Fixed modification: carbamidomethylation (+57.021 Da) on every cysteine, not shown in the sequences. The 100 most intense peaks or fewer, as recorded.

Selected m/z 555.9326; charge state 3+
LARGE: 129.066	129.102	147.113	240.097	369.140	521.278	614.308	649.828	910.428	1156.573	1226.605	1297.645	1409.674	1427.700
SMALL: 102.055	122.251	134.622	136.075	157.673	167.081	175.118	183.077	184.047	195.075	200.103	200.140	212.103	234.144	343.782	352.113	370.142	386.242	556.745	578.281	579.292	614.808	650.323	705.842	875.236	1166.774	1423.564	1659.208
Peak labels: y1+ (147.113), y2+ (234.144), y11+ (1226.605), y12+ (1297.645), b2+ (240.097), b3+ (369.140), y1-H2O+ (129.102), b3-NH3+ (352.113), a2+ (212.103), imm E (102.055), b3+ isotope (370.142)
Candidate: [Gln->pyro-Glu]-QQEAADAHDRDVLSK
Probability: 0.90
Other contenders: none found
Monoisotopic mass: 1664.7754 Da
Error: +0.3 ppm
Observed mass: 1664.776 Da
Residues whose order the peaks leave open: Q1-Q2, A5-L13

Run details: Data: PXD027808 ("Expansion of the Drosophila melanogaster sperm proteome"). The sample originates from Drosophila melanogaster. Proteomic analysis of sperm isolated from seminal vesicles of Drosophila melanogaster males to expand the sperm proteome. Sperm came from 7-day-old virgin and mated males, about 300 males pooled per replicate, with two biological replicates per condition planned. The proteins underwent trypsin digestion. The data come from Q Exactive.